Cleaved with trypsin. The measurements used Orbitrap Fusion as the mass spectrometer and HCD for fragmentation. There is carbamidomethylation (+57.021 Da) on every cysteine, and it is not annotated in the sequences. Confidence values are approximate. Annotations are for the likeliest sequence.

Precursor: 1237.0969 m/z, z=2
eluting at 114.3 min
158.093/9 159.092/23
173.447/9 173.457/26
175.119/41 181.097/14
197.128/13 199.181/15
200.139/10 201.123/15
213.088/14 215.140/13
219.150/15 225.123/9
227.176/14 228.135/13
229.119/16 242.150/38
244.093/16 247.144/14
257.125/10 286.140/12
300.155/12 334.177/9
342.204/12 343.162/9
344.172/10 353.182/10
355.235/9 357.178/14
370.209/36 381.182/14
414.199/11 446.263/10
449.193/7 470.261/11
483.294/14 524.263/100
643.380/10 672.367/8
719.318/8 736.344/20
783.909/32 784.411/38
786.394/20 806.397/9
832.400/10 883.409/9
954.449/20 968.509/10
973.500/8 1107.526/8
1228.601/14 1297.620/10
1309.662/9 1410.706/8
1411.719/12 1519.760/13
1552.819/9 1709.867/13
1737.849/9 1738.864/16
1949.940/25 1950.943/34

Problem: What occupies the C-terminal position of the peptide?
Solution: It is arginine (R).

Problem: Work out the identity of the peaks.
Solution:
m/z 158.093: y1-NH3
m/z 159.092: imm W
m/z 175.119: y1
m/z 197.128: internal IT-H2O
m/z 213.088: internal PD
m/z 215.140: internal IT
m/z 219.150: a2
m/z 247.144: b2
m/z 334.177: b3
m/z 344.172: y2-NH3
m/z 524.263: y3
m/z 719.318: y5-NH3
m/z 736.344: y5
m/z 783.909: y12²⁺
m/z 784.411: y12²⁺ iso1
m/z 883.409: y6
m/z 954.449: y7
m/z 1228.601: parent-NH3²⁺
m/z 1297.620: y10
m/z 1410.706: y11
m/z 1411.719: y11 iso1
m/z 1519.760: b13
m/z 1709.867: a15
m/z 1737.849: b15
m/z 1738.864: y14
m/z 1949.940: b17
m/z 1950.943: b17 iso1

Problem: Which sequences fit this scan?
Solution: FVSWQSGDRITLEAFPDYWR [0.99]